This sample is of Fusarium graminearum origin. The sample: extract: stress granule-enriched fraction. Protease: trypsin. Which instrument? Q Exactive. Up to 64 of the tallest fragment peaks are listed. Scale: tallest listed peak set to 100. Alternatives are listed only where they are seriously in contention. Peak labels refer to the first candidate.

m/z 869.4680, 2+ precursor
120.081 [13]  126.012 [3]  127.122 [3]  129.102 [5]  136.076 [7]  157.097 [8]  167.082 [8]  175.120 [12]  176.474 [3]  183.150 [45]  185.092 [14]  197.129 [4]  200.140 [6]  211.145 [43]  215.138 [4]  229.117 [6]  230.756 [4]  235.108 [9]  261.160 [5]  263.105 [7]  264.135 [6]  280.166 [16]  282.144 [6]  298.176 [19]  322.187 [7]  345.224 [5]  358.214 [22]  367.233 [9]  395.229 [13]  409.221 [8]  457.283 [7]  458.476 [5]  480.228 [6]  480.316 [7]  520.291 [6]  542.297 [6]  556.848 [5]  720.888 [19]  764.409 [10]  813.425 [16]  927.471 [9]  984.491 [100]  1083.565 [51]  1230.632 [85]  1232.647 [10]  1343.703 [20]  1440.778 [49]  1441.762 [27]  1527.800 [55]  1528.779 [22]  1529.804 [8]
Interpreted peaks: 175.120: y1 +R | 322.187: y2 +F | 409.221: y3 +S | 813.425: y6 +YLQ | 927.471: y7 +N | 984.491: y8 +G | 1083.565: y9 +V | 1230.632: y10 +F | 1343.703: y11 +I | 1440.778: y12 +P | 720.888: y12++ | 1527.800: y13 +S | 764.409: y13++ | 211.145: b2 +LP | 298.176: b3 +S | 395.229: b4 +P | 280.166: b3-H2O | 183.150: a2 | 367.233: a4 | 129.102: int VG-CO | 157.097: int VG | 167.082: int PS-H2O | 185.092: int PS | 235.108: int SF | 261.160: int IF | 264.135: int PSP-H2O | 282.144: int PSP | 358.214: int PIF | 457.283: int PIFV | 542.297: int PSPIF | 120.081: immonium F | 136.076: immonium Y
Candidate: LPSPIFVGNYLQSFR
ID confidence: 0.99
Modified residues: none
Precursor error: -2.0 ppm
Explained intensity: 83%
Bonds covered: 11 of 14
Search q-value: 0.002
Source protein: Uncharacterized protein (FUG_LOCUS179095, A0A2H3GNQ7)
Residues: 259-273
Precursor neutral mass: 1736.921 Da
Stretches of unproven order: L1-P2, Y10-Q12